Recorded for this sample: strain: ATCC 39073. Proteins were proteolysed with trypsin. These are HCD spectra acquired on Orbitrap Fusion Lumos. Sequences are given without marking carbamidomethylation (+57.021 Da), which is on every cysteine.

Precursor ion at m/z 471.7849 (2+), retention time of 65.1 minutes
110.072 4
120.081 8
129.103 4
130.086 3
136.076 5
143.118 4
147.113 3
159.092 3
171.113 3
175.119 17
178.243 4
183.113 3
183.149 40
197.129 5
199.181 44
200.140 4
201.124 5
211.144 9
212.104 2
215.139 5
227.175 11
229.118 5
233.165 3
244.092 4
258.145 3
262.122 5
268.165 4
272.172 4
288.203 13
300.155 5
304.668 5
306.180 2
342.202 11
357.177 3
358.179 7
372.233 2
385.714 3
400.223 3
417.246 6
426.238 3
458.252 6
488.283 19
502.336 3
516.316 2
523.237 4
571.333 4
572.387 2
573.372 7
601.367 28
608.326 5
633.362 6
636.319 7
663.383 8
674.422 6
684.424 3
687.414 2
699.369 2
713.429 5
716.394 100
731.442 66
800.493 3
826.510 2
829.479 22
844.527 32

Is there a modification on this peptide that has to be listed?
No modification to report.

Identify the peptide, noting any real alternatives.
{"LLDLALER": 0.98}

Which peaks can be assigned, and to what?
716.394 = y6 | 199.181 = a2 | 601.367 = y5 | 829.479 = y7 | 488.283 = y4 | 175.119 = y1 | 342.202 = b3 | 227.175 = b2 | 417.246 = y3 | 201.124 = int. LD-CO | 300.155 = int. DLA | 229.118 = int. LD | 400.223 = y3-NH3 | 699.369 = y6-NH3
Further peaks fit a co-eluting peptide: RDHGGLIFIDLR, 3+, precursor 471.27. Ions: 288.203 = y2 | 516.316 = y4 | 523.237 = b5 | 636.319 = b6 | 663.383 = y5